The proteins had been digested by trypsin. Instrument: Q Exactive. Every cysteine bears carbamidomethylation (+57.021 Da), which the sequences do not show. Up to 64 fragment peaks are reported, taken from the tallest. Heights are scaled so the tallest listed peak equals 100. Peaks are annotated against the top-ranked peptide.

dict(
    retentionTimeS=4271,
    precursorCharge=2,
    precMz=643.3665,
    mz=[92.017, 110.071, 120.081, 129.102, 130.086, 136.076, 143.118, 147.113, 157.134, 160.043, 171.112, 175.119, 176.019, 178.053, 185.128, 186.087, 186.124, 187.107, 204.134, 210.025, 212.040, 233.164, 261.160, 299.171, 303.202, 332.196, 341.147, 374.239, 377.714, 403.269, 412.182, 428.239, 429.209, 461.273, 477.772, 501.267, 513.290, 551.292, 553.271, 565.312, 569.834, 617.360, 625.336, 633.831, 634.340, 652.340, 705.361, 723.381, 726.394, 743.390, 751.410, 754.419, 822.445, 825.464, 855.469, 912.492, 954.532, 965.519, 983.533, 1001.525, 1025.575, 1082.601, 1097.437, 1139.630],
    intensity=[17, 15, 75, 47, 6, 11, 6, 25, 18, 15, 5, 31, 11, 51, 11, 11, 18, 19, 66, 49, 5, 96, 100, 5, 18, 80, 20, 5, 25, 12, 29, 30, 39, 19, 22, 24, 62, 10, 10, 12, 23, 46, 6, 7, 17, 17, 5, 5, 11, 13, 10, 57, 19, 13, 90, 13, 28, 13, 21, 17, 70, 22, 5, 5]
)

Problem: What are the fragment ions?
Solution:
* 147.11 = y1
* 204.13 = y2
* 303.20 = y3
* 374.24 = y4
* 461.27 = y5
* 617.36 = y7
* 754.42 = y8
* 377.71 = y8^2
* 855.47 = y9
* 428.24 = y9^2
* 954.53 = y10
* 477.77 = y10^2
* 1025.58 = y11
* 513.29 = y11^2
* 569.83 = y12^2
* 261.16 = b2
* 332.20 = b3
* 726.39 = b7
* 825.46 = b8
* 912.49 = b9
* 983.53 = b10
* 1082.60 = b11
* 1139.63 = b12
* 129.10 = y1-H2O
* 130.09 = y1-NH3
* 186.12 = y2-H2O
* 187.11 = y2-NH3
* 965.52 = b10-H2O
* 233.16 = a2
* 143.12 = int(AV-CO)
* 157.13 = int(LA-CO)
* 171.11 = int(AV)
* 185.13 = int(LA)
* 110.07 = imm. H
* 120.08 = imm. F

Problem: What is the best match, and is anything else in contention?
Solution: {"FLAVTHGVSAVGK": "99%"}

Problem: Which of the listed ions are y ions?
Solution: y1, y2, y3, y4, y5, y7, y8, y9, y10, y11 and y12.

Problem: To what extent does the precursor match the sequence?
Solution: Calc. m/z 643.3668, error -0.4 ppm.